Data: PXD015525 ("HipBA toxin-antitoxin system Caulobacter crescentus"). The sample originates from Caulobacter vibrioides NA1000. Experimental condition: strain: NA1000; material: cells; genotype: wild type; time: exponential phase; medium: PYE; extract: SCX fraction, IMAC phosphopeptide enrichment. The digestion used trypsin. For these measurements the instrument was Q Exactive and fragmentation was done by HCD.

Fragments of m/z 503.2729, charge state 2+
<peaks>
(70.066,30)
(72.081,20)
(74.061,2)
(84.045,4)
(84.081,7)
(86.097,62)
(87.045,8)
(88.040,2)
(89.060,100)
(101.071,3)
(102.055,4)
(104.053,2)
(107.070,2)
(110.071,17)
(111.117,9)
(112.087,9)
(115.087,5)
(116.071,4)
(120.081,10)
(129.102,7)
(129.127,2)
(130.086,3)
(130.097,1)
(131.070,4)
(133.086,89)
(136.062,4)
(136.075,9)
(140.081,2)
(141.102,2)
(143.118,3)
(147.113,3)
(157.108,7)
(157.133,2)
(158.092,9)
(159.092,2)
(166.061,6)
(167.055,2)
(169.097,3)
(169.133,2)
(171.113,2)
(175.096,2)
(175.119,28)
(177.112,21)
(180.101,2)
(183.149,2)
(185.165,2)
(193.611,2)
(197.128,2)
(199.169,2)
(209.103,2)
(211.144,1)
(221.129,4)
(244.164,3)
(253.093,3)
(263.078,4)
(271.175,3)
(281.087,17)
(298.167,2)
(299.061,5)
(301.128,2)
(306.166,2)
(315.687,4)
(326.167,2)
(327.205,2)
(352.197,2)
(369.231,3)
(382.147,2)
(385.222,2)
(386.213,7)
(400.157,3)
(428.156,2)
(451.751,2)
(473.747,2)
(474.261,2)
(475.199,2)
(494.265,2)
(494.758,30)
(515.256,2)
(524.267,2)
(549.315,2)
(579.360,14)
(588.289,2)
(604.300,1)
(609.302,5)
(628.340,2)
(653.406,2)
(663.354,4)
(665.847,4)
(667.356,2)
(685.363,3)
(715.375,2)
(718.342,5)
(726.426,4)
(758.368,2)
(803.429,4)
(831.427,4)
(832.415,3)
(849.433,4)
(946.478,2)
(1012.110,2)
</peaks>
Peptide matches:
* RWNFGGLR 99%
Elemental formula: C46H68N16O10; Error: +0.8 ppm; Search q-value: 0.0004; Protein: Large ribosomal subunit protein uL3 (rplC, Q9A8V3); Protein's organism: Caulobacter vibrioides; Measured neutral mass: 1004.531 Da
Peak identities:
mz,ion
86.10,immonium L/I
112.09,immonium R-NH3
120.08,immonium F
157.11,y1-H2O
158.09,y1-NH3
159.09,immonium W
175.12,y1
271.18,y2-NH3
385.22,y4-NH3
494.27,p-H2O^2
494.76,p-NH3^2
549.32,y5
604.30,b4
663.35,y6
718.34,b6
803.43,a7
831.43,b7
832.42,y7-NH3
849.43,y7